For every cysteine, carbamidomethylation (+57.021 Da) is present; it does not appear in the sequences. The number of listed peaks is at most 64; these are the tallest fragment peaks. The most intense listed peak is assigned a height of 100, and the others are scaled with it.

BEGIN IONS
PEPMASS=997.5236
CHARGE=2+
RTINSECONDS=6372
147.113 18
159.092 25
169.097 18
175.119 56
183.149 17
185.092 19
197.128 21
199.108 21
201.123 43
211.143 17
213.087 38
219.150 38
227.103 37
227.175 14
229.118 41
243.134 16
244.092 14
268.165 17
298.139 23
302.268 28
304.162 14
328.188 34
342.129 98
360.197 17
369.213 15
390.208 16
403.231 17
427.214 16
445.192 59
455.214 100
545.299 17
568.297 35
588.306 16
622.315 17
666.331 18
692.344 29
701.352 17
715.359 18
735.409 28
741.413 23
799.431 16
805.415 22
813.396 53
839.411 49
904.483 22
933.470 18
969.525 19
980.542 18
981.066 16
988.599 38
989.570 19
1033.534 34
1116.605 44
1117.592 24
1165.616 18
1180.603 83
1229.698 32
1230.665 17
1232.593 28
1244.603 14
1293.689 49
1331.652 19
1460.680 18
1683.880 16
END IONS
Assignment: FVPDEIIFEVLM[+15.9949]AAVER
Match confidence: very strong, 99%
Modifications: oxidation on M12
Molecular formula: C92H144N20O27S
Monoisotopic mass: 1993.0231 Da
Error: +4.8 ppm
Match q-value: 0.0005
From protein: GTP:AMP phosphotransferase, mitochondrial (Esi_0091_0096, D7G8S6)
Protein positions: 94-110
Protein's organism: Ectocarpus siliculosus
Precursor neutral mass: 1993.033 Da
Residues the ladder does not order: F1-I6
Ion assignments: [(455.214, "PDEI internal"), (342.129, "PDE internal"), (1180.603, "y10"), (175.119, "y1"), (1293.689, "y11"), (1116.605, "y10-CH4SO"), (219.150, "a2"), (568.297, "PDEII internal"), (1033.534, "y9"), (1229.698, "y11-CH4SO"), (692.344, "y6"), (805.415, "y7"), (904.483, "y8"), (403.231, "y3"), (360.197, "VLM[+15.9949] internal"), (701.352, "b6"), (545.299, "y5"), (304.162, "y2")]

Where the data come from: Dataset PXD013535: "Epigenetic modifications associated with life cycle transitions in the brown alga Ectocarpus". The biological material was derived from Ectocarpus siliculosus. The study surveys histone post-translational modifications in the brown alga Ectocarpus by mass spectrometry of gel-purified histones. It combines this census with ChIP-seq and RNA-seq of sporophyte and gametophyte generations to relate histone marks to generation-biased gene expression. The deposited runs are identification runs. Conditions of this sample: strain: Ec32; material: histones from isolated nuclei; extract: acid-extracted histones, SDS-PAGE gel band, protease digest. Protein cleavage by trypsin. The spectra come from Q Exactive HF-X, and fragmentation was by HCD.